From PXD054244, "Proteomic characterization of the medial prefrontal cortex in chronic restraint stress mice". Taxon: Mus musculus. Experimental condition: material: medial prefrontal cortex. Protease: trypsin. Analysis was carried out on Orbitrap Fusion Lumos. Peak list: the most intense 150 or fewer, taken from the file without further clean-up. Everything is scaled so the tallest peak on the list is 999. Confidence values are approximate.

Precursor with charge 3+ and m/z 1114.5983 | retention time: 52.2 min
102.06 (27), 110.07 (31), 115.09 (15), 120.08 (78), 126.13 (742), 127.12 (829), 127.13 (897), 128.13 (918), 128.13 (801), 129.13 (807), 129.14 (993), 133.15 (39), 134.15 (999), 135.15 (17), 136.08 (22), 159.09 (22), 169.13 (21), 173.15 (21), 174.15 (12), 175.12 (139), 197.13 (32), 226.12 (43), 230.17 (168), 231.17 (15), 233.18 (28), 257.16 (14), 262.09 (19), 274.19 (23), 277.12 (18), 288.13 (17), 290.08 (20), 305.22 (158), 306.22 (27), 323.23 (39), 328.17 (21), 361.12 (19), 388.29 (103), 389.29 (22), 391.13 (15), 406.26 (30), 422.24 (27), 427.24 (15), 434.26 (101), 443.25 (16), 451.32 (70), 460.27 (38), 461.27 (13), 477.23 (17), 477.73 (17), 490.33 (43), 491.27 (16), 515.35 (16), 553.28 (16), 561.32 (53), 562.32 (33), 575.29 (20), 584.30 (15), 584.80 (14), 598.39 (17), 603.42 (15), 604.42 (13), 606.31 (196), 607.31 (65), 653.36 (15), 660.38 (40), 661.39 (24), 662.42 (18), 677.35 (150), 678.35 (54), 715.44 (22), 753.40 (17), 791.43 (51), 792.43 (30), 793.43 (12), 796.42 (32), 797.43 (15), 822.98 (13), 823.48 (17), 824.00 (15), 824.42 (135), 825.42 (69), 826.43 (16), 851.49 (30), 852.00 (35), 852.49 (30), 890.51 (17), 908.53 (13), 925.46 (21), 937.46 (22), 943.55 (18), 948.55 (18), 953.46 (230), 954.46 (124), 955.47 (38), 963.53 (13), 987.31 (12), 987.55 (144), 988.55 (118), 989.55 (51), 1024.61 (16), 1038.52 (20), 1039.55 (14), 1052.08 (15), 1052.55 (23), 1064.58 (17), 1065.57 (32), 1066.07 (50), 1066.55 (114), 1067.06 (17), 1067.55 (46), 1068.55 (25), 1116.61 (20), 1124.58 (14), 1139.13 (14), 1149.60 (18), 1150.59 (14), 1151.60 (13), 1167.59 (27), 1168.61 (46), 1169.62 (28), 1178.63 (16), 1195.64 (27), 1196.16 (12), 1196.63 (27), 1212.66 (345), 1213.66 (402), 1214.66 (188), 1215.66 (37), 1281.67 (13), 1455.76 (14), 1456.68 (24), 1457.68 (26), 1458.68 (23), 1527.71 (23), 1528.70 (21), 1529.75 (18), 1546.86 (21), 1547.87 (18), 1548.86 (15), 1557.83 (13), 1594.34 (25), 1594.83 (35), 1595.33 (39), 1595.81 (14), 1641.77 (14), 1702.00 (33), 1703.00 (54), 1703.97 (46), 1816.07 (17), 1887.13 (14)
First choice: [+304.2071]-EGDAFELTC[+57.0215]EAIGK[+304.2071]PQPVMVTWVR
Conf.: secure
Mass error: +8.5 ppm
Backbone bonds with an ion: 21 of 23
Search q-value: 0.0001
Organism: Mus musculus
Observed mass: 3340.773 Da
Order not shown by the fragments: C9-E10, P15-Q16
Annotation:
175.12	y1+
274.19	y2+
460.27	y3+
561.32	y4+
660.38	y5+
791.43	y6+
890.51	y7+
987.55	y8+
1212.66	y10+
822.98	y11++
1702.00	y12+
851.49	y12++
943.55	y14++
434.26	b1+
491.27	b2+
606.31	b3+
677.35	b4+
824.42	b5+
953.46	b6+
1066.55	b7+
1167.59	b8+
1456.68	b10+
1527.71	b11+
1065.57	b14++
257.16	y2-NH3+
443.25	y3-NH3+
1195.64	y10-NH3+
1149.60	b8-H2O+
406.26	a1+
796.42	a5+
925.46	a6+
169.13	PV-CO internal
197.13	PV internal
226.12	PQ internal
262.09	TC[+57.0215] internal
277.12	FE internal
288.13	TW internal
290.08	C[+57.0215]E internal
328.17	PVM internal
361.12	C[+57.0215]EA internal
391.13	TC[+57.0215]E internal
422.24	PQPV internal
427.24	PVMV internal
490.33	GK[+304.2071] internal
553.28	PQPVM internal
603.42	IGK[+304.2071] internal
715.44	GK[+304.2071]PQ internal
102.06	Imm-E
120.08	Imm-F
159.09	Imm-W
305.22	cleaved tag
126.13	reporter ion
127.12	reporter ion
127.13	reporter ion
128.13	reporter ion
128.13	reporter ion
129.13	reporter ion
129.14	reporter ion
133.15	reporter ion
134.15	reporter ion
135.15	reporter ion
306.22	cleaved tag 13C
461.27	y3+ 13C
562.32	y4+ 13C
607.31	b3+ 13C
661.39	y5+ 13C
678.35	b4+ 13C
792.43	y6+ 13C
793.43	y6+ 13C2
797.43	a5+ 13C
823.48	y11++ 13C
825.42	b5+ 13C
852.00	y12++ 13C
954.46	b6+ 13C
955.47	b6+ 13C2
988.55	y8+ 13C
989.55	y8+ 13C2
1066.07	b14++ 13C
1067.55	b7+ 13C
1068.55	b7+ 13C2
1150.59	b8-H2O+ 13C
1151.60	b8-H2O+ 13C2
1196.63	y10-NH3+ 13C
1213.66	y10+ 13C
1214.66	y10+ 13C2
1215.66	y10+ 13C3
1457.68	b10+ 13C
1458.68	b10+ 13C2
1703.00	y12+ 13C